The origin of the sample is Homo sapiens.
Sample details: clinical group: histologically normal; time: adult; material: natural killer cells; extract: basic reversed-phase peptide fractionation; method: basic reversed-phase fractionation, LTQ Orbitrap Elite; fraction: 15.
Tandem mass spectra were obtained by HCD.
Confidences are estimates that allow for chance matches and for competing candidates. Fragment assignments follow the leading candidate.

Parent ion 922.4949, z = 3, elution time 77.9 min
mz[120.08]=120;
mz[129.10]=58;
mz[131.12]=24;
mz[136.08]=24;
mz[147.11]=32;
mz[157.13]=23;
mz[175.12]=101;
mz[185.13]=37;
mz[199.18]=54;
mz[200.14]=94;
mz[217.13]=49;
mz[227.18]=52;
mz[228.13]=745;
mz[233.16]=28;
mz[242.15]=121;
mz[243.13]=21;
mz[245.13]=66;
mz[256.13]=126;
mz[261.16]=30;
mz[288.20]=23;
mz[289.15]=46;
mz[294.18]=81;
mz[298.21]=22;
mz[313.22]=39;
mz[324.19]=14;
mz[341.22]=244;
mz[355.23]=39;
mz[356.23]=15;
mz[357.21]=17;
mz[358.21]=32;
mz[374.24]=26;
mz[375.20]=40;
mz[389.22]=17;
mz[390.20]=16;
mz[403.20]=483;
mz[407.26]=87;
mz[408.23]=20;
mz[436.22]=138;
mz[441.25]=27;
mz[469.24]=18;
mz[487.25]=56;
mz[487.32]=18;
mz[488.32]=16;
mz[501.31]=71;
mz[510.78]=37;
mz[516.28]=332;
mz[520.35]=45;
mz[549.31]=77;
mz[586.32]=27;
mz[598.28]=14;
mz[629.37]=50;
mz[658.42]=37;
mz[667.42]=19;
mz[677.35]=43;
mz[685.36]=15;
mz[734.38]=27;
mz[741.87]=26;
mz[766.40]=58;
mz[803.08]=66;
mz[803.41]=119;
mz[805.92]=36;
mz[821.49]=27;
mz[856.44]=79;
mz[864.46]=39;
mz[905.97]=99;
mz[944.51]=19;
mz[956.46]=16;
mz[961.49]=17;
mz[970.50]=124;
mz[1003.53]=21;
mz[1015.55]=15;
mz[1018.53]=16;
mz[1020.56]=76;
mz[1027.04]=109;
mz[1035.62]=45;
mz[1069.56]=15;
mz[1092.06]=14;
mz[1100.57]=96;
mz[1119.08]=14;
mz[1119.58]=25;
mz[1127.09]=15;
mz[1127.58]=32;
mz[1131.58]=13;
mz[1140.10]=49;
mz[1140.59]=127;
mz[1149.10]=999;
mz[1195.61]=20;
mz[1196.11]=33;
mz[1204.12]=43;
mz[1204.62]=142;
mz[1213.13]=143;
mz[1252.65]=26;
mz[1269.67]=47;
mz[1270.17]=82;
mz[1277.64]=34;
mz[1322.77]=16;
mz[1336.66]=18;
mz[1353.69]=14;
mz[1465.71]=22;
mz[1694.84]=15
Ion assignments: 120.08 -> imm. F | 175.12 -> y1 | 199.18 -> internal LL-CO | 200.14 -> a2 | 217.13 -> internal PF-CO | 227.18 -> internal LL | 228.13 -> b2 | 233.16 -> internal FL-CO | 242.15 -> internal LQ | 243.13 -> internal LE | 245.13 -> internal PF | 261.16 -> internal FL | 288.20 -> y2 | 313.22 -> a3 | 341.22 -> b3 | 355.23 -> internal LLQ | 358.21 -> internal PFL | 389.22 -> y6++ | 390.20 -> internal FLE | 487.25 -> internal PFLE | 501.31 -> y4 | 510.78 -> y8++ | 549.31 -> b5-NH3 | 586.32 -> internal PFLEV | 677.35 -> y11++ | 741.87 -> y12++ | 805.92 -> y13++ | 856.44 -> y14++ | 864.46 -> y7 | 905.97 -> y15++ | 961.49 -> y16-H2O++ | 970.50 -> y16++ | 1003.53 -> y8-NH3 | 1018.53 -> y17-NH3++ | 1020.56 -> y8 | 1027.04 -> y17++ | 1092.06 -> y18-NH3++ | 1100.57 -> y18++ | 1140.10 -> y19-H2O++ | 1140.59 -> y19-NH3++ | 1149.10 -> y19++ | 1204.12 -> y20-H2O++ | 1204.62 -> y20-NH3++ | 1213.13 -> y20++ | 1269.67 -> y21++ | 1270.17 -> y21++ isotope | 1336.66 -> y11-NH3 | 1353.69 -> y11 | 1465.71 -> y12-NH3 | 1694.84 -> y14-NH3
Shortlist:
  [Carbamyl]-ALLQPFLEVTKEAFDRSFEVNLR - 0.99
Calculated monoisotopic mass: 2764.4548 Da; Matched intensity: 65%; Cleavages seen: 17 of 22; Organism: Homo sapiens; Measured neutral mass: 2764.463 Da